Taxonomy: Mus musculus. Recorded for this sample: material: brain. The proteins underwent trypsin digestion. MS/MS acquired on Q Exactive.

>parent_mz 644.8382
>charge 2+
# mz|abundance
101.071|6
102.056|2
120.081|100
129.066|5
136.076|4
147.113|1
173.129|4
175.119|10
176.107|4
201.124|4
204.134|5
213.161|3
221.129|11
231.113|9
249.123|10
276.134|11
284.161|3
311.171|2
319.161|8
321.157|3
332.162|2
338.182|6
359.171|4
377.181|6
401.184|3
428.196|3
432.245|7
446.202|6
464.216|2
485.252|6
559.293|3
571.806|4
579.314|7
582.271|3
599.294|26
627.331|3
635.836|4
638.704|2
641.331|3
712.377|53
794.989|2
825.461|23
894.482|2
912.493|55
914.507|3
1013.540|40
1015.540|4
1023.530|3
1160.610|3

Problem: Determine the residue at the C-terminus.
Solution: R, arginine.

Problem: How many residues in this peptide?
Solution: Number of residues: 11.

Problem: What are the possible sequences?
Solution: {"GAFTSILNFYR": 0.99}

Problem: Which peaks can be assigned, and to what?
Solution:
101.071,a2
120.081,imm. F
129.066,b2
136.076,imm. Y
173.129,SI-CO internal
175.119,y1
201.124,SI internal
221.129,FT-CO internal
231.113,FT-H2O internal
249.123,FT internal
276.134,b3
321.157,y2-NH3
338.182,y2
359.171,b4-H2O
377.181,b4
446.202,b5-H2O
464.216,b5
485.252,y3
571.806,y9-H2O^2
582.271,y4-NH3
599.294,y4
635.836,prec-H2O^2
712.377,y5
825.461,y6
894.482,y7-H2O
912.493,y7
1013.540,y8
1160.610,y9

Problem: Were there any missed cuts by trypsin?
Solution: No missed cleavages.

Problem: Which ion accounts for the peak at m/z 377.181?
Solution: Assignment for m/z 377.181: b4, i.e. the first 4 residues (GAFT), charge 1+.

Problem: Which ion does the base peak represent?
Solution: m/z 120.081 is identified as imm. F, representing the immonium ion of phenylalanine.